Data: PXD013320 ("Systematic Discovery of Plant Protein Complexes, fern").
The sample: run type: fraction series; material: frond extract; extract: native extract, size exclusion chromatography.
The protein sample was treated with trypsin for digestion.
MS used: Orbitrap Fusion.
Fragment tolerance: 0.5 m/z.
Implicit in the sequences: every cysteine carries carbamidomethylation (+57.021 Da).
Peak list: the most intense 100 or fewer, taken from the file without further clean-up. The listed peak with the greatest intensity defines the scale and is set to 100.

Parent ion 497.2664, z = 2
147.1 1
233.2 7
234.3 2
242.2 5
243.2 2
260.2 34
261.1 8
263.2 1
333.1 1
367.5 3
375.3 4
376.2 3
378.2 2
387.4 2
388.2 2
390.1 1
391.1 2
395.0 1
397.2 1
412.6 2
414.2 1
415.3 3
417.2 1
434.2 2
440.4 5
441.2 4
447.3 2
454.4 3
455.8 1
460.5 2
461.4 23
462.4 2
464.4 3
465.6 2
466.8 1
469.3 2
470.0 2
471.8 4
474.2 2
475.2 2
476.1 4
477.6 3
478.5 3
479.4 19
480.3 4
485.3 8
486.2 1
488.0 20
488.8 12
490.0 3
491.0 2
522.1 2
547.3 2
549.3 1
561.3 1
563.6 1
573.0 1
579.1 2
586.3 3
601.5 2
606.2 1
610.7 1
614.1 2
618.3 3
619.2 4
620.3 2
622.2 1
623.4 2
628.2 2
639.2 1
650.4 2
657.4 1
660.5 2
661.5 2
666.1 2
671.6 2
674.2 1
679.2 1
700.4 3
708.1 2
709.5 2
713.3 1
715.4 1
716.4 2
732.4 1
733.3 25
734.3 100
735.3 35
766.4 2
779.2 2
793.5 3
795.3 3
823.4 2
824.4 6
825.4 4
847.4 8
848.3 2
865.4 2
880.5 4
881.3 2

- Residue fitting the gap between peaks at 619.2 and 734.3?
  Gap 115.1: aspartate (D), residue mass 115.0.

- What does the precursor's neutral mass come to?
  A neutral mass of 992.518 Da follows from (m/z − 1.00728) × 2.

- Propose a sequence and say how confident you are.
  LFDKDDLK (0.99)

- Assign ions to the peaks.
  y2 260.2
y3 375.3
y5 618.3
y6 733.3
y7 880.5
b2 261.1
b5 619.2
b6 734.3
b7 847.4
y2-H2O 242.2
a2 233.2
p-H2O++ 488.0
b5 iso1 620.3
b6 iso1 735.3
b7 iso1 848.3
y7 iso1 881.3

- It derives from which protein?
  C2 domain-containing protein (KP509_29G061200, A0A8T2R9Z0), residues 197 to 204.

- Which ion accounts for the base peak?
  The signal at m/z 734.3 is annotated b6: the first 6 residues (LFDKDD), charge 1+.